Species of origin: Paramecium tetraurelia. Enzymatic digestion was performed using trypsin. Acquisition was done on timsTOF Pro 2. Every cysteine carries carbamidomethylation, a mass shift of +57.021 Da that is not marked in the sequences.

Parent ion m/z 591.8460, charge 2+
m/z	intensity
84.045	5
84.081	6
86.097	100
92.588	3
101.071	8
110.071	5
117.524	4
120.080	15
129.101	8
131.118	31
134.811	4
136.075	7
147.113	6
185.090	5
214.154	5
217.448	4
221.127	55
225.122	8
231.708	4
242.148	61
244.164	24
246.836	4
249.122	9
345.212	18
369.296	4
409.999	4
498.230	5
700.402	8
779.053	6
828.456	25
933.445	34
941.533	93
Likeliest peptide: IQIQQNITPK
ID confidence: 0.99
Next best: none
Formula: C52H91N15O16
Calculated mass: 1181.6768 Da
Precursor mass error: +0.5 ppm
Matched intensity: 65%
From protein: Uncharacterized protein (GSPATT00020163001, A0DTW3)
Position in protein: 204-213
Fragment annotation: Imm-Q-NH3 84.045, Imm-K-NH3 84.081, Imm-L/I 86.097, Imm-Q 101.071, y1-H2O 129.101, y1 147.113, a2 214.154, b2-NH3 225.122, b2 242.148, y2 244.164, y3 345.212, y6 700.402, y7 828.456, y8 941.533